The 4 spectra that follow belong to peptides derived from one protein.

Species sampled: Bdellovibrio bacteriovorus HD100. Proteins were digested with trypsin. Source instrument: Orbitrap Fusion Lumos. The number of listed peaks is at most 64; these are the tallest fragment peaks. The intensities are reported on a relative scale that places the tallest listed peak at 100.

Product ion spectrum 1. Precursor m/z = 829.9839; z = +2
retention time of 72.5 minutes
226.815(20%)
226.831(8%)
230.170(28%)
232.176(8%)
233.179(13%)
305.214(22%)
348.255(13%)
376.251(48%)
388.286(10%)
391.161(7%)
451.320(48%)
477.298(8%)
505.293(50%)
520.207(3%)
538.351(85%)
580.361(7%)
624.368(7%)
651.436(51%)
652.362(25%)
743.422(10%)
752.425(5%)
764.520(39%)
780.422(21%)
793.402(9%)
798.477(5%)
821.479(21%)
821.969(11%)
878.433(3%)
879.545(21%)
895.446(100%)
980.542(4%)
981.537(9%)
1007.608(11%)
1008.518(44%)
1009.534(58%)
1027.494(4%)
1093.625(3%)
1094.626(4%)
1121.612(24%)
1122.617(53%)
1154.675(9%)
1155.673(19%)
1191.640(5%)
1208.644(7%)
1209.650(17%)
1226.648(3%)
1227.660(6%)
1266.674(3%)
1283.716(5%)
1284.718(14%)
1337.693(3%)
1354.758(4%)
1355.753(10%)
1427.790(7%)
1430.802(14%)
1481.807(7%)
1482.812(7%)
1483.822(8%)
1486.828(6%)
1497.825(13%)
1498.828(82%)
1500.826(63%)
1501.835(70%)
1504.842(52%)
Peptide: (tmtpro)-AEFQDIISK(tmtpro) - 99%
Annotated peaks: [(305.214, "cleaved tag"), (348.255, "a1"), (376.251, "b1"), (391.161, "int(FQD)"), (451.320, "y1"), (477.298, "a2"), (505.293, "b2"), (520.207, "int(EFQD)"), (538.351, "y2"), (624.368, "a3"), (651.436, "y3"), (652.362, "b3"), (752.425, "a4"), (764.520, "y4"), (780.422, "b4"), (879.545, "y5"), (895.446, "b5"), (1007.608, "y6"), (1093.625, "a7"), (1121.612, "b7"), (1154.675, "y7"), (1208.644, "b8"), (1283.716, "y8")]

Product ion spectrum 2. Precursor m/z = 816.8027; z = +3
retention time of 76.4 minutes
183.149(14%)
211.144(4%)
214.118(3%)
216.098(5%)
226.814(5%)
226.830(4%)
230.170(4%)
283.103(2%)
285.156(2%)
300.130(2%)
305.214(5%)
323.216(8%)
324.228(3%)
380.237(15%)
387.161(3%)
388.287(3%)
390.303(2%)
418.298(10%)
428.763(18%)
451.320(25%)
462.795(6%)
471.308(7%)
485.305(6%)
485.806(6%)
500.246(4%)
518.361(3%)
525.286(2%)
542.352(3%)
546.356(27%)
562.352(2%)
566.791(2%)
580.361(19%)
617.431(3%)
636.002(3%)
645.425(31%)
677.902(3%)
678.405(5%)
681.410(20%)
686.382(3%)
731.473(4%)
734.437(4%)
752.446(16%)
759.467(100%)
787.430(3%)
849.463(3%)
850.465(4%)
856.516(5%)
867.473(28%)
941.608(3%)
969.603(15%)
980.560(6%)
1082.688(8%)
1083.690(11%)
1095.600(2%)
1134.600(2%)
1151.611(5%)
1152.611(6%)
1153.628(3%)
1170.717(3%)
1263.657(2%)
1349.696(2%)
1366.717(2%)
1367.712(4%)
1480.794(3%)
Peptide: (tmtpro)-IGAVNPILSQGNIDATEK(tmtpro) - 99%
Annotated peaks: [(183.149, "int(PI-CO)"), (211.144, "int(PI)"), (214.118, "int(VN)"), (216.098, "int(SQ)"), (285.156, "int(AVN)"), (300.130, "int(QGN)"), (305.214, "cleaved tag"), (324.228, "int(PIL)"), (387.161, "int(SQGN)"), (390.303, "a1"), (418.298, "b1"), (451.320, "y1"), (518.361, "a3"), (546.356, "b3"), (562.352, "y2-H2O"), (580.361, "y2"), (617.431, "a4"), (645.425, "b4"), (681.410, "y3"), (731.473, "a5"), (734.437, "y4-H2O"), (752.446, "y4"), (759.467, "b5"), (849.463, "y5-H2O"), (856.516, "b6"), (867.473, "y5"), (941.608, "a7"), (969.603, "b7"), (980.560, "y6"), (1082.688, "b8"), (1134.600, "y8-NH3"), (1151.611, "y8"), (1152.611, "y8 iso1"), (1349.696, "y10-NH3"), (1366.717, "y10")]

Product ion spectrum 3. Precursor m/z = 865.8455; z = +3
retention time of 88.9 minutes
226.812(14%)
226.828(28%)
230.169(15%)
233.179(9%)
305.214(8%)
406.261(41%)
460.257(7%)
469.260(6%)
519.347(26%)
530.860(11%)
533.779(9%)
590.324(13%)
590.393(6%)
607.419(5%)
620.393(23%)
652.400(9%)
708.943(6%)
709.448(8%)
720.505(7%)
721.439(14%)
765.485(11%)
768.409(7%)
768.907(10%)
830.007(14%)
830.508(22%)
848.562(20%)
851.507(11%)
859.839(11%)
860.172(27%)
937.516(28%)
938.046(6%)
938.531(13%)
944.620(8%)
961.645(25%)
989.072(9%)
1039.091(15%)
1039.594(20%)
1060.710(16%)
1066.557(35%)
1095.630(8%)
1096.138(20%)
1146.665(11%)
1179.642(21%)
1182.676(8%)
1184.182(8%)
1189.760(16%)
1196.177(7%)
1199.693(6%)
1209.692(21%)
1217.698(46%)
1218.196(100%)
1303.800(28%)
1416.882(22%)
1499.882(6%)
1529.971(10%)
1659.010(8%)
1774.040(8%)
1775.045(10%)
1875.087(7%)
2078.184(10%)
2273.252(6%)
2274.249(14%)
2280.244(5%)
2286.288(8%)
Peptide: (tmtpro)-TITTTDELLNEVIQLK(tmtpro)R - 99%
Annotated peaks: [(305.214, "cleaved tag"), (406.261, "b1"), (519.347, "b2"), (530.860, "y6(2+)"), (590.393, "y2-NH3"), (607.419, "y2"), (620.393, "b3"), (652.400, "y8(2+)"), (708.943, "y9(2+)"), (709.448, "y9(2+) iso1"), (720.505, "y3"), (721.439, "b4"), (765.485, "y10(2+)"), (830.007, "y11(2+)"), (830.508, "y11(2+) iso1"), (848.562, "y4"), (859.839, "p-H2O(3+)"), (860.172, "p-NH3(3+)"), (937.516, "b6"), (938.046, "y13(2+)"), (944.620, "y5-NH3"), (961.645, "y5"), (1039.091, "y15(2+)"), (1039.594, "y15(2+) iso1"), (1060.710, "y6"), (1066.557, "b7"), (1095.630, "y16(2+)"), (1096.138, "y16(2+) iso1"), (1179.642, "b8"), (1189.760, "y7"), (1303.800, "y8"), (1416.882, "y9"), (1529.971, "y10"), (1659.010, "y11"), (1774.040, "y12"), (1775.045, "y12 iso1"), (1875.087, "y13")]

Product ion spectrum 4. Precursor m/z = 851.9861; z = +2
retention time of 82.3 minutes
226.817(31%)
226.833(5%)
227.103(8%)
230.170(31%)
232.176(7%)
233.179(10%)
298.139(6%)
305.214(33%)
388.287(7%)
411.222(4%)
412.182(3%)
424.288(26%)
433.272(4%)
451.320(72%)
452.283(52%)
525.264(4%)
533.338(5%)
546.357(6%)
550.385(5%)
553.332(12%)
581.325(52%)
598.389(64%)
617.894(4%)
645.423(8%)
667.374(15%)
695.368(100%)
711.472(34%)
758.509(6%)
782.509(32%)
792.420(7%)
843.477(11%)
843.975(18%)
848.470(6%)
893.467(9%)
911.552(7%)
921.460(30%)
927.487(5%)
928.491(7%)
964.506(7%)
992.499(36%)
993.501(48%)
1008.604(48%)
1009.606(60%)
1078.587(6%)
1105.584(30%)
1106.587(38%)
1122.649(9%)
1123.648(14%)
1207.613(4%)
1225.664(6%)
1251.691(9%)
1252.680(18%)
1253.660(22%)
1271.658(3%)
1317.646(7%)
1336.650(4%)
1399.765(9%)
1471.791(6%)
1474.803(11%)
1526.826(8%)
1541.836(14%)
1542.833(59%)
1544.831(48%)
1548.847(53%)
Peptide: (tmtpro)-FENPEALFK(tmtpro) - 99%
Annotated peaks: [(227.103, "int(PE)"), (298.139, "int(PEA)"), (305.214, "cleaved tag"), (411.222, "int(PEAL)"), (412.182, "int(NPEA)"), (424.288, "a1"), (451.320, "y1"), (452.283, "b1"), (553.332, "a2"), (581.325, "b2"), (598.389, "y2"), (667.374, "a3"), (695.368, "b3"), (711.472, "y3"), (782.509, "y4"), (792.420, "b4"), (843.477, "p-NH3(2+)"), (843.975, "p-NH3(2+) iso1"), (893.467, "a5"), (911.552, "y5"), (921.460, "b5"), (964.506, "a6"), (992.499, "b6"), (1008.604, "y6"), (1009.606, "y6 iso1"), (1105.584, "b7"), (1106.587, "b7 iso1"), (1122.649, "y7"), (1251.691, "y8")]

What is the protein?
Flagellar hook protein FlgE (flgE, Q6MHY9).

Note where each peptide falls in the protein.
AEFQDIISK (41-49), IGAVNPILSQGNIDATEK (66-83), FENPEALFK (343-351), TITTTDELLNEVIQLKR (411-427).

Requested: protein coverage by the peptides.
They cover 12% of the protein, 53 of its 427 residues.